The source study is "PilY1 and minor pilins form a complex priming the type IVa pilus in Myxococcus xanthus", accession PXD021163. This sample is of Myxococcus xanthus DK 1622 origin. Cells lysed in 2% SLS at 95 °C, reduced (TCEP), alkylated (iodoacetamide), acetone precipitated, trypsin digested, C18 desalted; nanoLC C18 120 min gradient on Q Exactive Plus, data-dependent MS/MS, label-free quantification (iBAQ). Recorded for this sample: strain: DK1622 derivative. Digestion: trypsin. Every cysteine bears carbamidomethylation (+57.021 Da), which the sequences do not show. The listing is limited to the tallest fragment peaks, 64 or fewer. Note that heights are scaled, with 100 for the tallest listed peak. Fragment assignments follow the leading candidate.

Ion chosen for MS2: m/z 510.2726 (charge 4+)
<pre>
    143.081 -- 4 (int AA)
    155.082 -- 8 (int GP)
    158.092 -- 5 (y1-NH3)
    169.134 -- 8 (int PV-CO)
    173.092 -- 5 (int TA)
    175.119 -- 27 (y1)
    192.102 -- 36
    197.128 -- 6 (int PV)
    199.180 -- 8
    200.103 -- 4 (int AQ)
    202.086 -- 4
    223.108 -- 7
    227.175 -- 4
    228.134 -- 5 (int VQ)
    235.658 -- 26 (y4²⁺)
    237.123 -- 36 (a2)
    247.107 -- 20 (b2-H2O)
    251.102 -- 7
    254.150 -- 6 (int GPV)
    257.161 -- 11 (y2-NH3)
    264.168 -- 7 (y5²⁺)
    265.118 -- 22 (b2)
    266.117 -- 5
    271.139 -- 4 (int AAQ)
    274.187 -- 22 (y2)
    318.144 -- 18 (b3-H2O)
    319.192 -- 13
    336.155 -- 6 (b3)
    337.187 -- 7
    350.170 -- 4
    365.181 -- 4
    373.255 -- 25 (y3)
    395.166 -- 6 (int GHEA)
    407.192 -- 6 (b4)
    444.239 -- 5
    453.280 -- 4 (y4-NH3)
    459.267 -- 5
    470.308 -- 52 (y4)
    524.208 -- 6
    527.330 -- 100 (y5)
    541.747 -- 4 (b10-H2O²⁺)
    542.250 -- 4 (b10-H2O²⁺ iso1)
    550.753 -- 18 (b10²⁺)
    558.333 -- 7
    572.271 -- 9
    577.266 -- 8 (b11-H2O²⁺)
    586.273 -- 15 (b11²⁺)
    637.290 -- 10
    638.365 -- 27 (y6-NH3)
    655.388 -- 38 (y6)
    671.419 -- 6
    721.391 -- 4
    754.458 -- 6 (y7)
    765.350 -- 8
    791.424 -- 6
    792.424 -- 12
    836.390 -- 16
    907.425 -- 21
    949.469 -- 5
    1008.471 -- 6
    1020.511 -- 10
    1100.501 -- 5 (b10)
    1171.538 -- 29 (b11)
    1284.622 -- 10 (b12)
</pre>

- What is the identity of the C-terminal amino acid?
  Arginine, symbol R.

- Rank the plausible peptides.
  YTAAQLEGHEAIVQGPVVR
Reliability: 99%
Lower-ranked matches: none

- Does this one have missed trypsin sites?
  Zero.